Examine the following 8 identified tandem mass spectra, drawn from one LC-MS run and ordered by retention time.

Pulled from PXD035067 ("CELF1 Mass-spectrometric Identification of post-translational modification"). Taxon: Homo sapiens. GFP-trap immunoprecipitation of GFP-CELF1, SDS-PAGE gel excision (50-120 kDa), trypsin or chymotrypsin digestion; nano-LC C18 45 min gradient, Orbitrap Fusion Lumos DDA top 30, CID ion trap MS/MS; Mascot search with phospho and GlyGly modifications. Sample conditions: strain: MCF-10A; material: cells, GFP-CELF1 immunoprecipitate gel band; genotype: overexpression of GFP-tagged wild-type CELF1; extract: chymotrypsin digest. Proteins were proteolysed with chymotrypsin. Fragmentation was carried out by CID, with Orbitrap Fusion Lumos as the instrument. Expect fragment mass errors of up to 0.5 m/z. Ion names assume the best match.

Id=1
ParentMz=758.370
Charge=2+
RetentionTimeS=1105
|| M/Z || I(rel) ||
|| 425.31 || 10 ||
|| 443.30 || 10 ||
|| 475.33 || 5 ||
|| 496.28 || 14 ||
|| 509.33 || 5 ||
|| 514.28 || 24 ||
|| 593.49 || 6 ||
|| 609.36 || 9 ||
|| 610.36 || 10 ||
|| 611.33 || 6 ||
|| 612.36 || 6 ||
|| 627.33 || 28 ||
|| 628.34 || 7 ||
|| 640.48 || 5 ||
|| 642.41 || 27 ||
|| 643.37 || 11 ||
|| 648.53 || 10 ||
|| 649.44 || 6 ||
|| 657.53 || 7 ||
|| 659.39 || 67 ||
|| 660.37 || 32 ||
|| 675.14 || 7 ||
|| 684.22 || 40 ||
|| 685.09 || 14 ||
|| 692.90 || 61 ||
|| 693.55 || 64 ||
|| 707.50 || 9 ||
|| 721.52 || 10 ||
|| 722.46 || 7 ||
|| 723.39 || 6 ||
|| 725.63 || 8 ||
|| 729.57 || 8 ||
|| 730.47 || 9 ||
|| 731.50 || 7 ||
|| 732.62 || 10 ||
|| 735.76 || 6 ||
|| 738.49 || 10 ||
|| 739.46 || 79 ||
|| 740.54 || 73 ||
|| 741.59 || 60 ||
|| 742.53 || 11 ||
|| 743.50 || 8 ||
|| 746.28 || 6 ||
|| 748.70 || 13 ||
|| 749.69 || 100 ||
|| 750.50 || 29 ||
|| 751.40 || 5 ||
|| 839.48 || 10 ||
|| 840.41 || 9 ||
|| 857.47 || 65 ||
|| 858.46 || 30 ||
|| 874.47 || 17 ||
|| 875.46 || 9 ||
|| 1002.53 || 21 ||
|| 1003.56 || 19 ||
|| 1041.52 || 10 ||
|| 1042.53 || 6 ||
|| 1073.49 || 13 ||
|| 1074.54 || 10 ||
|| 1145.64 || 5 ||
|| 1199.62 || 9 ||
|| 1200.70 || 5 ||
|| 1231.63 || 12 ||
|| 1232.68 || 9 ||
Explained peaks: b6-H2O+ = 425.31, b6+ = 443.30, y5+ = 475.33, b7-H2O+ = 496.28, b7+ = 514.28, b8+ = 642.41, b8+ 13C = 643.37, y7+ = 659.39, y7+ 13C = 660.37, b9-H2O+ = 738.49, precursor-H2O++ = 749.69, b10-H2O+ = 839.48, b10+ = 857.47, b10+ 13C = 858.46, y9+ = 874.47, y9+ 13C = 875.46, y10+ = 1002.53, b12+ = 1041.52, b12+ 13C = 1042.53, y11+ = 1073.49, y11+ 13C = 1074.54, b14+ = 1199.62, b14+ 13C = 1200.70, y13+ = 1231.63, y13+ 13C = 1232.68
Candidate: AAAASAAQNTPSGTNAL
Estimated probability: 90%
Organism: Homo sapiens
Order taken from the database: S5-A6, N9-T10, P11-S12, G13-T14, N15-L17

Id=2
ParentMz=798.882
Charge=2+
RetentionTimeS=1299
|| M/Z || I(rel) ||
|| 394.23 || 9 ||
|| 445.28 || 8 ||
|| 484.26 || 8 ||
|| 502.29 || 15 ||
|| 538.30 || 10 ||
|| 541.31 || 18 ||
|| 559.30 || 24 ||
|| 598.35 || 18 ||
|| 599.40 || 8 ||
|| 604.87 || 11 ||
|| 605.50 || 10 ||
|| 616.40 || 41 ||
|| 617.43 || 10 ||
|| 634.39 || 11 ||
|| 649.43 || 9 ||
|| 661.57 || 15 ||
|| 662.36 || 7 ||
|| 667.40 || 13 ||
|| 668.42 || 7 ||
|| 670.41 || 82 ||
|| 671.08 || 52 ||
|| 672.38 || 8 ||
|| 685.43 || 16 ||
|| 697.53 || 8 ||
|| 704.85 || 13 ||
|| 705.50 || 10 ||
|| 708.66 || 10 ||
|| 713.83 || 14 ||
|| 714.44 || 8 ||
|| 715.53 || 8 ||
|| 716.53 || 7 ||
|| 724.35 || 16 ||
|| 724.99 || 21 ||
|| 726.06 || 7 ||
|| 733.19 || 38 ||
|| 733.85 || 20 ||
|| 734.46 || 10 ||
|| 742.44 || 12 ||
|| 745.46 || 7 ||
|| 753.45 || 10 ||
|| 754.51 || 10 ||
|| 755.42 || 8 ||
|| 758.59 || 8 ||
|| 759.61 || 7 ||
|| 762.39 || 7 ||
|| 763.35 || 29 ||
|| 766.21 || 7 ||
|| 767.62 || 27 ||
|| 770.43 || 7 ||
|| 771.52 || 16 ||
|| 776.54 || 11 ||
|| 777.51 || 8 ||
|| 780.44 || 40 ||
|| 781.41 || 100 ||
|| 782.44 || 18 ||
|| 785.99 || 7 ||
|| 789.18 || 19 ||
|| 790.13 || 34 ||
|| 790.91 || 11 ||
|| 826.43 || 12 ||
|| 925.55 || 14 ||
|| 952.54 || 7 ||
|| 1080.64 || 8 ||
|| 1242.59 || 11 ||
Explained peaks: y13++ = 670.41, b7+ = 672.38, y14++ = 713.83, b15++ or y15-H2O++ = 733.19, y15++ = 742.44, b8-H2O+ = 753.45, b8+ = 771.52, precursor-H2O++ = 790.13, y8+ = 826.43, y9+ = 925.55, y12+ = 1242.59
Candidate: IGSPPGYVGHEEGGQL
Estimated probability: 90%
Organism: Homo sapiens
Order taken from the database: P5-Y7, G9-L16

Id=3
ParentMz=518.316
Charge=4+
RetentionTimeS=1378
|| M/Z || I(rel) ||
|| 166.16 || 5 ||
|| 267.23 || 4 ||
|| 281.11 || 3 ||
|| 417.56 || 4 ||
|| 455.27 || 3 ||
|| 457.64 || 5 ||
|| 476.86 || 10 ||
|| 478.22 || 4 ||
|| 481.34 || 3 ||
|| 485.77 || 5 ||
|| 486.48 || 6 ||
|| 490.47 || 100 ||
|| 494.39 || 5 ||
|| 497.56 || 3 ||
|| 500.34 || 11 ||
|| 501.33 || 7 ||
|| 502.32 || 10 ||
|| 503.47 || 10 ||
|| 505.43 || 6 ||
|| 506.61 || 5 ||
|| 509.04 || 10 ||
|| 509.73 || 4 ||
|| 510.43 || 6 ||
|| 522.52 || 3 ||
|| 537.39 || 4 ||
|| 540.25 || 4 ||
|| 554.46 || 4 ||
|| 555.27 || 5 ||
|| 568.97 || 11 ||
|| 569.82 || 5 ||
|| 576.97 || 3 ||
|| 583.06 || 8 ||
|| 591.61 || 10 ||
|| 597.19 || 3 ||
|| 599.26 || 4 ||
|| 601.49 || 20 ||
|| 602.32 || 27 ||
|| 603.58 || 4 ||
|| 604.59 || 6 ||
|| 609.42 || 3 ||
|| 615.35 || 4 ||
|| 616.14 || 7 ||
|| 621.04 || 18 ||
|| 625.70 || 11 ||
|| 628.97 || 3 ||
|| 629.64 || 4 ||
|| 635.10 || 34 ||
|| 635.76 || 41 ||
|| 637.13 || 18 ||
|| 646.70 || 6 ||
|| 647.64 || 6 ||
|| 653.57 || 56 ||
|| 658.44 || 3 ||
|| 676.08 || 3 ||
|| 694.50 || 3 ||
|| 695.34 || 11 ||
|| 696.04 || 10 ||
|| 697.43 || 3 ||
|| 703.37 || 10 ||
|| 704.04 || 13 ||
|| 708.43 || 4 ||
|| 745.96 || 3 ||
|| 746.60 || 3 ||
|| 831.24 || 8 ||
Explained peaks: b5+ = 481.34, y10++ = 568.97, y18+++ = 621.04, y11++ = 625.70, b7+ = 637.13, y14++ = 745.96
Candidate: IPAQAVGAIIGKKGQHIKQL
Estimated probability: 99%
Organism: Homo sapiens
Order taken from the database: I1-P2, A3-A5, A8-I9, G11-L20

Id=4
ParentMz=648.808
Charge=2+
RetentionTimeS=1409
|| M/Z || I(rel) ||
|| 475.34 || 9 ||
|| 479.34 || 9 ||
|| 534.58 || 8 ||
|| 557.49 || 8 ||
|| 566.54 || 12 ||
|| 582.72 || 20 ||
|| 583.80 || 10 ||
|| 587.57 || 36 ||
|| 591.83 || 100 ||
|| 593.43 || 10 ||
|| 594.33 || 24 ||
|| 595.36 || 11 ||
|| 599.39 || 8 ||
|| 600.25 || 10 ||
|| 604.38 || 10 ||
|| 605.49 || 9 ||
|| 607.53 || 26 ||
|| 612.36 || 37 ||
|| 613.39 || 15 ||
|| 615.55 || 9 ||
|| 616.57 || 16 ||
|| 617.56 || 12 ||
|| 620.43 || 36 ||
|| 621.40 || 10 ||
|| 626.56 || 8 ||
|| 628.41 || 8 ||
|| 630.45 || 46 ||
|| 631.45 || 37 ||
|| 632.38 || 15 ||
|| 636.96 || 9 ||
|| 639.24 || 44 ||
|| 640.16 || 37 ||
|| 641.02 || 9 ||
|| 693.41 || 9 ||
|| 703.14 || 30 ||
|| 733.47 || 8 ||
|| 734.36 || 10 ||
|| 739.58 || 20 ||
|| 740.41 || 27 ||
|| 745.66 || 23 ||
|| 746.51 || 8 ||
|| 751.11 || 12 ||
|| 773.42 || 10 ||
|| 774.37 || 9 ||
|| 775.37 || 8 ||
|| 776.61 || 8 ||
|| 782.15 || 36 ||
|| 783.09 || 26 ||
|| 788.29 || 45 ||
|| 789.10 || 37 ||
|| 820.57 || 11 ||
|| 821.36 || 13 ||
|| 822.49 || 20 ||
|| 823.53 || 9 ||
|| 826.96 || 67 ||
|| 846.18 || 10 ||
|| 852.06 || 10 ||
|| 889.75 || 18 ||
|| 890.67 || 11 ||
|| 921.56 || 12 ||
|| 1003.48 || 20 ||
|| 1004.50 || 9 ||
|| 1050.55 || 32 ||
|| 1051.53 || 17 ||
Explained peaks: b4+ = 475.34, y4+ = 479.34, y5+ = 594.33, y5+ 13C = 595.36, y10++ = 599.39, b5+ = 604.38, y6+ = 693.41, y7+ = 822.49, y7+ 13C = 823.53, y8+ = 921.56, b9+ = 1003.48, b9+ 13C = 1004.50, y9+ = 1050.55, y9+ 13C = 1051.53
Candidate: VM[Oxidation]EVEVDGQKF
Estimated probability: 90%
Order taken from the database: G8-Q9, K10-F11

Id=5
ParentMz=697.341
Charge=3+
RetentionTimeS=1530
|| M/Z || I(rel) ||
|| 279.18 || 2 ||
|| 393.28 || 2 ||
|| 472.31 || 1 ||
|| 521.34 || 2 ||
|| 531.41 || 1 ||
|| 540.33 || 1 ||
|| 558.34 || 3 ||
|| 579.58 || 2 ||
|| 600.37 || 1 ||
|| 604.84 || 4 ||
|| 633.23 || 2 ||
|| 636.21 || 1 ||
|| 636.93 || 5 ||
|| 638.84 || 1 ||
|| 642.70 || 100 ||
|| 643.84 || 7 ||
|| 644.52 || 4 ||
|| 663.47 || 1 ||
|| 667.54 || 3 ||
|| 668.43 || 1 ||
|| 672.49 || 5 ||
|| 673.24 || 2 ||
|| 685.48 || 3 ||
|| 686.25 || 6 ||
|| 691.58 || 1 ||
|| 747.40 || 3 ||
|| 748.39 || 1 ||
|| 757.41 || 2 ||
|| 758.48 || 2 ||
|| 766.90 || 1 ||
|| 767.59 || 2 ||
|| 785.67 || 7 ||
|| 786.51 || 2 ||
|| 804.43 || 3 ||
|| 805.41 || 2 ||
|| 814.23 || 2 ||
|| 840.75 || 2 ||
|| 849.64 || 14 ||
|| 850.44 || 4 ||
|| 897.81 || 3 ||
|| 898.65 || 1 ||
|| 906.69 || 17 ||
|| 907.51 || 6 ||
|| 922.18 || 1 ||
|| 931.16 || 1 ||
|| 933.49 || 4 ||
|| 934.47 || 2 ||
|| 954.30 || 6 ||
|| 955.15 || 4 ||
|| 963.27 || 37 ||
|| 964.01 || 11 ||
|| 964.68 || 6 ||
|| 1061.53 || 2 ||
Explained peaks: y3+ = 393.28, b5+ = 558.34, y13++ = 667.54, b14++ = 672.49, b7+ = 686.25, y7+ = 747.40, y7+ 13C = 748.39, y8+ = 804.43, y8+ 13C = 805.41, b18++ = 849.64, b19++ = 906.69, y9+ = 933.49, y9+ 13C = 934.47, b20++ = 963.27, y10+ = 1061.53
Candidate: TQQSIGAAGSQKEGPEGANLF
Estimated probability: 99%
Organism: Homo sapiens
Order taken from the database: T1-I5, G6-A7, G9-Q11, P15-A18

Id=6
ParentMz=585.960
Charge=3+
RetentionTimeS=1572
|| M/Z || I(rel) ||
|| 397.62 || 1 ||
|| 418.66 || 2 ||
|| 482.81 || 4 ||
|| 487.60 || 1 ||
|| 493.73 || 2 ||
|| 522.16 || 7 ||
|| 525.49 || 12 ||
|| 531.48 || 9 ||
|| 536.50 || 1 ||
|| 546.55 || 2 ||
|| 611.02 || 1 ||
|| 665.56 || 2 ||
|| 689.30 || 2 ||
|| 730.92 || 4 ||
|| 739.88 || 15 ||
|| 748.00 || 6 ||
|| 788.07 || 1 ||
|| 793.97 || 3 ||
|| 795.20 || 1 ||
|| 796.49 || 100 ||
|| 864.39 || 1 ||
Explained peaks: b13+++ = 493.73, b10++ = 546.55, b12++ = 689.30
Candidate: KSAMPEGYVQERTIF
Estimated probability: 90%
Organism: Aequorea victoria
Order taken from the database: K1-Q10, E11-R12, I14-F15

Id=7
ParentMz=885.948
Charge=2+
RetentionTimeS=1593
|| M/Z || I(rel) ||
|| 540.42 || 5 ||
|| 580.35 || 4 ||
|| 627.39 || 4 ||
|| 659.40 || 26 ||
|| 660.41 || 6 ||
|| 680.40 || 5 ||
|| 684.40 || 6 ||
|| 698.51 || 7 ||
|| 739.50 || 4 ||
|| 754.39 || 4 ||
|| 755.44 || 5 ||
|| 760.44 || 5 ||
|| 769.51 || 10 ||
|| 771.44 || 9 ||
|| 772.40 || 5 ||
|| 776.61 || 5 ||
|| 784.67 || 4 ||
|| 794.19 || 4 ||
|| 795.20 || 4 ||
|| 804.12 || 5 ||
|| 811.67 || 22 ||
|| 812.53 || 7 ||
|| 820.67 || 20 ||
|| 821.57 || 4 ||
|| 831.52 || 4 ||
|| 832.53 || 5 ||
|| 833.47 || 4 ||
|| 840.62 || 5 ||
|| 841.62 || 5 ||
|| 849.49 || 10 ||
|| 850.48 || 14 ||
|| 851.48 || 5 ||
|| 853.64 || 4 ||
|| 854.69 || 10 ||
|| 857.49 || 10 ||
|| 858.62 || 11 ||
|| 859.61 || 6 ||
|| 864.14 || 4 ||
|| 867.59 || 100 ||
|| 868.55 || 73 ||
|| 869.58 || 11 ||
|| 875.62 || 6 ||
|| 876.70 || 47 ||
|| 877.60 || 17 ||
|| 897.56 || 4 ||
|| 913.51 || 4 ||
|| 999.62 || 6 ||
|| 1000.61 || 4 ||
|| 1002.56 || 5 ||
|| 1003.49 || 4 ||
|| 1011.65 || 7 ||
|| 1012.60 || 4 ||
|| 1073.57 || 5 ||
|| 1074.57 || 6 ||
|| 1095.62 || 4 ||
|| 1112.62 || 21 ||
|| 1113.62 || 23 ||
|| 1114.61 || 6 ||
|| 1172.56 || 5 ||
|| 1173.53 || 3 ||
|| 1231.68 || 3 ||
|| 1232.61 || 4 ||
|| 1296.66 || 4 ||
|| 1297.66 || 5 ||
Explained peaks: b7+ = 540.42, b8+ = 627.39, y7+ = 659.40, y7+ 13C = 660.41, b9-H2O+ = 680.40, b9+ = 698.51, y8+ = 760.44, b10+ = 769.51, y9-NH3+ = 857.49, precursor-H2O++ = 876.70, b11+ = 897.56, y10+ = 1002.56, y10+ 13C = 1003.49, b12+ = 1011.65, b12+ 13C = 1012.60, y11+ = 1073.57, b13-NH3+ = 1095.62, b13+ = 1112.62, y13+ = 1231.68, b15+ = 1296.66
Candidate: AALAAAASAAQNTPSGTNAL
Estimated probability: 90%
Organism: Homo sapiens
Order taken from the database: A1-A7, P14-S15, G16-L20

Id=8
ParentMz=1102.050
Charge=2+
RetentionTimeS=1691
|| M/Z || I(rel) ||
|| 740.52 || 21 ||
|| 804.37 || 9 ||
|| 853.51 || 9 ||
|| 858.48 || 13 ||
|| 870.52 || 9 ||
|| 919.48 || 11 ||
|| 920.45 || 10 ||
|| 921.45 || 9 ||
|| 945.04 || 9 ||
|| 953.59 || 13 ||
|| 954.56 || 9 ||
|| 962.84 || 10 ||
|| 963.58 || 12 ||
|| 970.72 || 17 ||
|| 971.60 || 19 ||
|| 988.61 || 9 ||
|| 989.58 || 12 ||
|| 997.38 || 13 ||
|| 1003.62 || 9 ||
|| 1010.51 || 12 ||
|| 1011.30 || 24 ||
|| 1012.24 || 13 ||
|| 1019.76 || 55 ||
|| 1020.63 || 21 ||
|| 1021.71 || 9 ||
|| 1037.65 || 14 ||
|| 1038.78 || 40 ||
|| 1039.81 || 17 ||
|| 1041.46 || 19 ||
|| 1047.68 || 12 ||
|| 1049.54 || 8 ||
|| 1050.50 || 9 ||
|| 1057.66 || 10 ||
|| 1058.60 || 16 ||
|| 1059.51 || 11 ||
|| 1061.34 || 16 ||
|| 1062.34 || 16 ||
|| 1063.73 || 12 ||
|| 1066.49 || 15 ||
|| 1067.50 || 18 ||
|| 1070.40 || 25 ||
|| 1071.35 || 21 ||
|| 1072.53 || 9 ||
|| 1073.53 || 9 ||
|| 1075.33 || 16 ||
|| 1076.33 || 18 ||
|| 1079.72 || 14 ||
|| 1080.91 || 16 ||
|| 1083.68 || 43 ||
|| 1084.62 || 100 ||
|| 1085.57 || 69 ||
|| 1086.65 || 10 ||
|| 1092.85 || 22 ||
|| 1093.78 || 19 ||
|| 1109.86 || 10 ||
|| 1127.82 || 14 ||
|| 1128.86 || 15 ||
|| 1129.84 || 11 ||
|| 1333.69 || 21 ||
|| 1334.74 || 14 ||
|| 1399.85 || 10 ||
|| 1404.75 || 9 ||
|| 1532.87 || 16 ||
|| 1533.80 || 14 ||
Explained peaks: y8+ = 804.37, b9-NH3+ = 853.51, b9+ = 870.52, b21++ = 1019.76, y13+ = 1333.69, y13+ 13C = 1334.74, b14+ = 1399.85, y14+ = 1404.75, y16+ = 1532.87, y16+ 13C = 1533.80
Candidate: LTQQSIGAAGSQKEGPEGANLF
Estimated probability: 90%
Organism: Homo sapiens
Order taken from the database: L1-I6, G7-A8, G10-E14, G15-L21